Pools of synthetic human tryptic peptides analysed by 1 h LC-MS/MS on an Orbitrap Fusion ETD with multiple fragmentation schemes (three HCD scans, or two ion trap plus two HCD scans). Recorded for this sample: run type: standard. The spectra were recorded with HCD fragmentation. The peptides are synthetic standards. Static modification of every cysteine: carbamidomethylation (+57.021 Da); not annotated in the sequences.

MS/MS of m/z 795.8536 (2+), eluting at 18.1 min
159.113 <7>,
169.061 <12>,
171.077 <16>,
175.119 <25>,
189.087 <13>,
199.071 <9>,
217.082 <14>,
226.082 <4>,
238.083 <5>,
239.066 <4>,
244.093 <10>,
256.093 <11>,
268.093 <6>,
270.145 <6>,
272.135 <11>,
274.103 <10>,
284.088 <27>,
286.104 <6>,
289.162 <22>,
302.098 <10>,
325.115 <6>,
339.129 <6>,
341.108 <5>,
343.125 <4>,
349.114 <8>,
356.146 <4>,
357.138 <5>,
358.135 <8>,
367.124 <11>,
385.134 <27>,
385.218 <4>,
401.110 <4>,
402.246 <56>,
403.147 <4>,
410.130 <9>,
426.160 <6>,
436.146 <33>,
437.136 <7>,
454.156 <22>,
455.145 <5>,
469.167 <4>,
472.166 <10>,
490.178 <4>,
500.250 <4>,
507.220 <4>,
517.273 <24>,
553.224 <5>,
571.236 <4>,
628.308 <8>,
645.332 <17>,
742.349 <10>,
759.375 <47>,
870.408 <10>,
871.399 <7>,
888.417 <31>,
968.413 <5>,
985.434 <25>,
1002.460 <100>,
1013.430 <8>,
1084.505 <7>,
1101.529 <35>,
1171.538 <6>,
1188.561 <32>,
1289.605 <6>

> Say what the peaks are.
169.06 b2-H2O; 171.08 internal-TS-H2O; 175.12 y1; 189.09 internal-TS; 199.07 internal-DT-H2O; 217.08 internal-DT; 226.08 internal-NE-H2O; 244.09 internal-NE; 272.14 y2-NH3; 274.10 a3; 284.09 b3-H2O; 289.16 y2; 302.10 b3; 358.14 internal-NEN; 385.13 b4-H2O; 385.22 y3-NH3; 402.25 y3; 403.15 b4; 472.17 b5-H2O; 490.18 b5; 500.25 y4-NH3; 517.27 y4; 571.24 b6-H2O; 628.31 y5-NH3; 645.33 y5; 742.35 y6-NH3; 759.38 y6; 870.41 y7-H2O; 871.40 y7-NH3; 888.42 y7; 985.43 y8-NH3; 1002.46 y8; 1084.51 y9-NH3; 1101.53 y9; 1171.54 y10-NH3; 1188.56 y10; 1289.61 y11

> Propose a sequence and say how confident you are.
EGDTSVNENQDLNR
P(correct): 0.99
Other possibilities: -